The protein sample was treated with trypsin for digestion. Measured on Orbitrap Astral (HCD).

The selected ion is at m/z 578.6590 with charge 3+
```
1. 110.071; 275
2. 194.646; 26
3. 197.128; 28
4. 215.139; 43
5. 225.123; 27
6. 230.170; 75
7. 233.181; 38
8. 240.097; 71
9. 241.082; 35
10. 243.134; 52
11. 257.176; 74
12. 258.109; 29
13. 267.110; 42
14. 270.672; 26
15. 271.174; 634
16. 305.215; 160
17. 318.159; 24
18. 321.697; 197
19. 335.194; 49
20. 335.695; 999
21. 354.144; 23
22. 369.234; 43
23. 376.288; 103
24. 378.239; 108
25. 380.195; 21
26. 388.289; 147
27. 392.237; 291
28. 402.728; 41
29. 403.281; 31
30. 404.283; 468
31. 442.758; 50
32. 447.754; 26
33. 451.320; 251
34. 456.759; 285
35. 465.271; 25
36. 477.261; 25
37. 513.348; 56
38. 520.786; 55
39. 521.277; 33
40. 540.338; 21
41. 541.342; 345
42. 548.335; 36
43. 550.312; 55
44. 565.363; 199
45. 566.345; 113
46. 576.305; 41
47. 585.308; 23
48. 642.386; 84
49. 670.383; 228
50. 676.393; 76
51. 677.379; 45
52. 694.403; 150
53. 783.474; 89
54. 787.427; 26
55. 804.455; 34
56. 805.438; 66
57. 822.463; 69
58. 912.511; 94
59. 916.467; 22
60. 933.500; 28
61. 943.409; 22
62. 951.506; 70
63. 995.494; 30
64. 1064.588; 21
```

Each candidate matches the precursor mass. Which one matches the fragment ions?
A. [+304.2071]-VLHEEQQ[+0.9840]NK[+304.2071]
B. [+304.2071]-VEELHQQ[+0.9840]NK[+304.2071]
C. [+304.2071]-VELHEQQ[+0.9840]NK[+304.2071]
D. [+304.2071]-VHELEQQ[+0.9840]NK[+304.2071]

Candidate D: [+304.2071]-VHELEQQ[+0.9840]NK[+304.2071]. Match counts for b and y ions: 12 for A, 9 for B, 12 for C and 17 for D.

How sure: probable, 90%
Could also be: [+304.2071]-VHELEQQN[+0.9840]K[+304.2071] (unlikely, 10%)
What each peak is (top candidate): 110.071: imm. H, 215.139: internal EL-28, 225.123: internal EL-18, 240.097: internal EQ-18, 243.134: internal EL, 258.109: internal EQ, 267.110: internal HE, 271.174: b2^2, 305.215: tag ion, 335.695: b3^2, 376.288: a1, 380.195: internal HEL, 392.237: b4^2, 404.283: b1, 447.754: b5-18^2, 451.320: y1, 456.759: b5^2, 513.348: a2, 520.786: b6^2, 541.342: b2, 548.335: y2-17, 565.363: y2, 576.305: b7-18^2, 585.308: b7^2, 642.386: a3, 670.383: b3, 676.393: y3-18, 677.379: y3-17, 694.403: y3, 783.474: b4, 804.455: y4-18, 805.438: y4-17, 822.463: y4, 912.511: b5, 933.500: y5-18, 951.506: y5, 1064.588: y6